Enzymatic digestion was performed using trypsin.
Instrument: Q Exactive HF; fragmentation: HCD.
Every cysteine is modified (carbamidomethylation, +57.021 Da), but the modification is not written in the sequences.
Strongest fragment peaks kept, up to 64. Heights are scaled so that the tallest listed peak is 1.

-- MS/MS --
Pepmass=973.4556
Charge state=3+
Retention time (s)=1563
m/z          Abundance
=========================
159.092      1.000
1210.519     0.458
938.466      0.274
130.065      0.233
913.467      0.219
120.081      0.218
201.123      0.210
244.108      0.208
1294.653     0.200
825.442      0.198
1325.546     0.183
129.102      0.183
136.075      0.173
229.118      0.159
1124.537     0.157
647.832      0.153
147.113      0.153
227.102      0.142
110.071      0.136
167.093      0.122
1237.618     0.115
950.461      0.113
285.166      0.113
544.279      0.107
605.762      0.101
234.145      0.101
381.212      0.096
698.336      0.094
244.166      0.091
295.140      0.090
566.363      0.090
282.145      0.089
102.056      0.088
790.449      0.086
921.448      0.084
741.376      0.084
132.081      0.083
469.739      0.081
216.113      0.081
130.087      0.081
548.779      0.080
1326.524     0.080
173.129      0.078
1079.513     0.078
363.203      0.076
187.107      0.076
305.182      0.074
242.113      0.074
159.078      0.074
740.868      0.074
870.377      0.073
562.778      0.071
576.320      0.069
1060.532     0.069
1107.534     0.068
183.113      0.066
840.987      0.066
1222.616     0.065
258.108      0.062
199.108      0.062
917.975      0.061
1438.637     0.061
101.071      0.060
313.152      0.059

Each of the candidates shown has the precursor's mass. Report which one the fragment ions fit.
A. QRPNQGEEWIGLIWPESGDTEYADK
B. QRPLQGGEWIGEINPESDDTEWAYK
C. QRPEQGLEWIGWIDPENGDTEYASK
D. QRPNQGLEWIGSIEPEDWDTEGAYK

QRPEQGLEWIGWIDPENGDTEYASK, labeled C. The number of matched b and y ions is 3 for A, 4 for B, 18 for C and 5 for D.

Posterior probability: 0.99
Fragment assignments: a1+ 101.071 | imm. E 102.056 | y1-H2O+ 129.102 | y1-NH3+ 130.087 | imm. Y 136.075 | y1+ 147.113 | imm. W 159.092 | int. PE-CO 199.108 | int. ID-CO 201.123 | int. GW-CO 216.113 | int. PE 227.102 | int. ID 229.118 | y2+ 234.145 | int. GW 244.108 | int. EQ 258.108 | b2+ 285.166 | y3+ 305.182 | b8++ 469.739 | b9++ 562.778 | y11++ 605.762 | b11++ 647.832 | y6+ 698.336 | b12++ 740.868 | b12++ iso1 741.376 | y8+ 870.377 | b8-NH3+ 921.448 | b8+ 938.466 | b9+ 1124.537 | y11+ 1210.519 | b10+ 1237.618 | b11+ 1294.653 | y12+ 1325.546 | y13+ 1438.637